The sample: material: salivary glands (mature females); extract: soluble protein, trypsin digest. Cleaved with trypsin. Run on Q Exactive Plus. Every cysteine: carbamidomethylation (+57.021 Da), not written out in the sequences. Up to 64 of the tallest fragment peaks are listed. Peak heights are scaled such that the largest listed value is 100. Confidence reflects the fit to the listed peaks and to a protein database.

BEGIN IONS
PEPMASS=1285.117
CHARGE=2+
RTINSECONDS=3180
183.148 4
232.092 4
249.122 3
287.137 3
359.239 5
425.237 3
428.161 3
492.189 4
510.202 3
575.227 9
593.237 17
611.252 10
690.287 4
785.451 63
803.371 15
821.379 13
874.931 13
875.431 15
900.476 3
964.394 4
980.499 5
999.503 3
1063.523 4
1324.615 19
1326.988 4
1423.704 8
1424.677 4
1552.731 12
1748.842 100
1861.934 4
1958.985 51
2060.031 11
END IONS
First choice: SGSMFTPIPVEVTCYDPETVALR
Confidence: confident
PTMs: only the fixed ones; Elemental formula: C113H177N27O37S2; Theoretical neutral mass: 2568.2240 Da; Explained intensity: 89%; Observed mass: 2568.219 Da; Order taken from the database: S1-S3, M4-F5, P9-V10, E11-V12, T13-Y15, P17-V20, A21-R23
Fragment ions: 1748.842 [y15], 785.451 [y7], 1958.985 [y17], 1324.615 [y11], 593.237 [b6-18], 803.371 [b8-18], 875.431 [y15^2+i], 821.379 [b8], 874.931 [y15^2], 1552.731 [y13], 2060.031 [y18], 611.252 [b6], 359.239 [y3], 232.092 [b3], 690.287 [b7-18], 492.189 [b5-18], 1861.934 [y16], 999.503 [b10-18], 510.202 [b5], 900.476 [y8], 249.122 [internal FT], 425.237 [internal PVEV]